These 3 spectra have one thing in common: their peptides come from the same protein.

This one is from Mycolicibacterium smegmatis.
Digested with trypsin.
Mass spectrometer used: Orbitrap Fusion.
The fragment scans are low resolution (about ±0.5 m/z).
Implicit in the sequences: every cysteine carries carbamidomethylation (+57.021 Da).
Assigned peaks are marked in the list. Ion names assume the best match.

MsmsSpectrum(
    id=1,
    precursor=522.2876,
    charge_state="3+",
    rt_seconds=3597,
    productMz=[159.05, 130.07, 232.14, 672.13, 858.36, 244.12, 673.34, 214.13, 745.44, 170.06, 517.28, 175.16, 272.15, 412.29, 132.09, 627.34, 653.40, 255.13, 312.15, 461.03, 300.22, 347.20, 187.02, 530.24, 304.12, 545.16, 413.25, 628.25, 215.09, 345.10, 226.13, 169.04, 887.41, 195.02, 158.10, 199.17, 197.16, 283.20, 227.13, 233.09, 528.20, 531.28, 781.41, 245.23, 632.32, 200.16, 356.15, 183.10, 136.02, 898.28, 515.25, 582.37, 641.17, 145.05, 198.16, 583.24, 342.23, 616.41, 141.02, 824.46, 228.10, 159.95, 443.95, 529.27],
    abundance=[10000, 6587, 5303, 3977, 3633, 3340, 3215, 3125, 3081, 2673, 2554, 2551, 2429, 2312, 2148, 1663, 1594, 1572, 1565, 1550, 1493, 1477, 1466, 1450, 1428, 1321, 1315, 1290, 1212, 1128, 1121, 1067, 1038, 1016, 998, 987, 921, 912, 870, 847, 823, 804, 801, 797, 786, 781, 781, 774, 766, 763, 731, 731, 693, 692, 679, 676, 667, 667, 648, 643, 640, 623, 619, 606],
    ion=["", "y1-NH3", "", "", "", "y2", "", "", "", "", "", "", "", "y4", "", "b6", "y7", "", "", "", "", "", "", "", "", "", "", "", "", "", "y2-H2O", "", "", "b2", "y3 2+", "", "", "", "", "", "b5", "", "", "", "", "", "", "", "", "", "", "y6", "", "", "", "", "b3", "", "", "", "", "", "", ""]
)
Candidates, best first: {"GHFGEVLTAAGLPAPK": 0.99}

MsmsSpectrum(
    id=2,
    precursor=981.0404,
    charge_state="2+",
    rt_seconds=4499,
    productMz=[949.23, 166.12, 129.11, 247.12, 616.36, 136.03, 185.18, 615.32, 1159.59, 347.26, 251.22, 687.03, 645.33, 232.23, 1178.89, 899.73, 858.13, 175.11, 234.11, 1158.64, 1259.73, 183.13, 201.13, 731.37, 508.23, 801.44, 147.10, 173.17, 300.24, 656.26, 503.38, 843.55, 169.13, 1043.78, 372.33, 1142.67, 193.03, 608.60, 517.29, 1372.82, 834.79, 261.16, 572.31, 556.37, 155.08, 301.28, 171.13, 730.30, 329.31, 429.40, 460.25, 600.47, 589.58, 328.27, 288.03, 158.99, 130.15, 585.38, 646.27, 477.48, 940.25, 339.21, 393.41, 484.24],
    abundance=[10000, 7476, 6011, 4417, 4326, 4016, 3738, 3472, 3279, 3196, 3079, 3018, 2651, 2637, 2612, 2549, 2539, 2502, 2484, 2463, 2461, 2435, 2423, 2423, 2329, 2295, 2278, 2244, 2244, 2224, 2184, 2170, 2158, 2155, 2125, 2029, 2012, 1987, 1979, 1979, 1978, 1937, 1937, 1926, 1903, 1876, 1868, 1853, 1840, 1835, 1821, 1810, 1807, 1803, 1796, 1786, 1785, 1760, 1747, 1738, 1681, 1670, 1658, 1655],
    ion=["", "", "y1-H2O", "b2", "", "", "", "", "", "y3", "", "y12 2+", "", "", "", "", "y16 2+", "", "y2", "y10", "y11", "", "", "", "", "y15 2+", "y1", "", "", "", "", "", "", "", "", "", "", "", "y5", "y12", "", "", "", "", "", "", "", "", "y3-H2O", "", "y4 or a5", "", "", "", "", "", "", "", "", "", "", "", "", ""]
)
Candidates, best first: {"VM[Oxidation]LGATITQLRDEGLLSK": 0.99}

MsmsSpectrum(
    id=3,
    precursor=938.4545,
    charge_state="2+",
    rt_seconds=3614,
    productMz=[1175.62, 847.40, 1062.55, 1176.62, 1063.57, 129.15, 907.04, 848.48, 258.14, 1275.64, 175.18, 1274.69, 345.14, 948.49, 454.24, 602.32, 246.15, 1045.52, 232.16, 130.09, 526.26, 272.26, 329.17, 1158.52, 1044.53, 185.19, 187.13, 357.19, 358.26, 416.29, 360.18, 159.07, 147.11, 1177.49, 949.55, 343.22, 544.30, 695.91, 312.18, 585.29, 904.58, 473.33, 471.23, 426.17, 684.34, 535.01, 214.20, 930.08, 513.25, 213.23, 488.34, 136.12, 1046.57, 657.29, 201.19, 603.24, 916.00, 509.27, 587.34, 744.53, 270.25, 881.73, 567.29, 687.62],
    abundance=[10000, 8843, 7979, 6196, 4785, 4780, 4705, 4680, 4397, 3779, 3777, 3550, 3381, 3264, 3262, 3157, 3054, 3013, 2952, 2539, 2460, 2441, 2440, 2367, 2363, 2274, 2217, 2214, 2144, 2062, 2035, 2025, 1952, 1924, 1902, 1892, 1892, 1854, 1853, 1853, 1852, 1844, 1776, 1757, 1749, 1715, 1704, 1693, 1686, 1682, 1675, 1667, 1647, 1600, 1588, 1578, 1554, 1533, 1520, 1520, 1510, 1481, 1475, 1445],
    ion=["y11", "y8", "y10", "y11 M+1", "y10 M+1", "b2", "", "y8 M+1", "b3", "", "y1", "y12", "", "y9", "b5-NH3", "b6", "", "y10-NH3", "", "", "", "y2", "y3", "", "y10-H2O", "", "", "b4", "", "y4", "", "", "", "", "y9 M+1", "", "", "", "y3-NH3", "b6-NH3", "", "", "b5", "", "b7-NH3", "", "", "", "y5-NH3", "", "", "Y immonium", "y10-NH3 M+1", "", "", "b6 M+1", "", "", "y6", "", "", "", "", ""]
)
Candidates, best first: {"AGEVNMVINTPYGNSGPR": 0.99}

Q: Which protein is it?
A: Carbamoyl phosphate synthase large chain (carB, A0QWS5).

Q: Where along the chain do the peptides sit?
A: GHFGEVLTAAGLPAPK (690-705), VMLGATITQLRDEGLLSK (882-899), AGEVNMVINTPYGNSGPR (1042-1059).

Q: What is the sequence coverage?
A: Residue count: 52 covered of 1115 total (5%).